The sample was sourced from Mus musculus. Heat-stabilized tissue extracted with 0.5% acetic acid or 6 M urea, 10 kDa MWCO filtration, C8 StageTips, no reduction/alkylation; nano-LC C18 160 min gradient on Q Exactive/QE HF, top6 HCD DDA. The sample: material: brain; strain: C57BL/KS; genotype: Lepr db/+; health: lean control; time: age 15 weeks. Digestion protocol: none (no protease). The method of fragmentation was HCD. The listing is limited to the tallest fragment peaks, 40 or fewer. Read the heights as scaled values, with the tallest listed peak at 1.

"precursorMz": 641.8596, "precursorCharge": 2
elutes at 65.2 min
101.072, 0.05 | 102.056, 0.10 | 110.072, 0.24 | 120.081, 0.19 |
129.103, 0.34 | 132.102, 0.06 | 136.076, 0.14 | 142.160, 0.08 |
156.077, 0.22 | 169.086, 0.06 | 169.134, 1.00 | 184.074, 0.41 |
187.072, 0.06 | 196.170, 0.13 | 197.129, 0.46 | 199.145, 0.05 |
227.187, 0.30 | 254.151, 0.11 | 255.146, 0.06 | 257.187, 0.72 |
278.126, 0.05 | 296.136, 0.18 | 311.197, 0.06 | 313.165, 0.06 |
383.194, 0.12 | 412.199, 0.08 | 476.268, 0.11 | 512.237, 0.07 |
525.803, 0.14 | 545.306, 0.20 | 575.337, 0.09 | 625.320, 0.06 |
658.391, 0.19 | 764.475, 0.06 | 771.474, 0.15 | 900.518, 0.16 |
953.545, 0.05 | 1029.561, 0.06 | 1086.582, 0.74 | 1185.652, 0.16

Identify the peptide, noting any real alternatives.
PVGEELLGRVVD
Confidence: confident, 99%

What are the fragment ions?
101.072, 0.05 [?] | 102.056, 0.10 [E immonium] | 110.072, 0.24 [?] | 120.081, 0.19 [?] |
129.103, 0.34 [?] | 132.102, 0.06 [?] | 136.076, 0.14 [?] | 142.160, 0.08 [?] |
156.077, 0.22 [?] | 169.086, 0.06 [?] | 169.134, 1.00 [a2] | 184.074, 0.41 [?] |
187.072, 0.06 [internal GE] | 196.170, 0.13 [?] | 197.129, 0.46 [b2] | 199.145, 0.05 [internal VV] |
227.187, 0.30 [?] | 254.151, 0.11 [b3] | 255.146, 0.06 [?] | 257.187, 0.72 [?] |
278.126, 0.05 [?] | 296.136, 0.18 [?] | 311.197, 0.06 [?] | 313.165, 0.06 [?] |
383.194, 0.12 [b4] | 412.199, 0.08 [?] | 476.268, 0.11 [b9^2] | 512.237, 0.07 [b5] |
525.803, 0.14 [b10^2] | 545.306, 0.20 [y5] | 575.337, 0.09 [b11^2] | 625.320, 0.06 [b6] |
658.391, 0.19 [y6] | 764.475, 0.06 [?] | 771.474, 0.15 [y7] | 900.518, 0.16 [y8] |
953.545, 0.05 [?] | 1029.561, 0.06 [y9] | 1086.582, 0.74 [y10] | 1185.652, 0.16 [y11]

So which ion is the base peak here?
The peak at m/z 169.134 is a2: the first 2 residues (PV), charge 1+, minus CO.

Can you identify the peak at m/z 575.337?
The m/z 575.337 peak is b11^2, meaning the first 11 residues (PVGEELLGRVV), charge 2+.

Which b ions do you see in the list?
b2, b3, b4, b5, b6, b9, b10 and b11.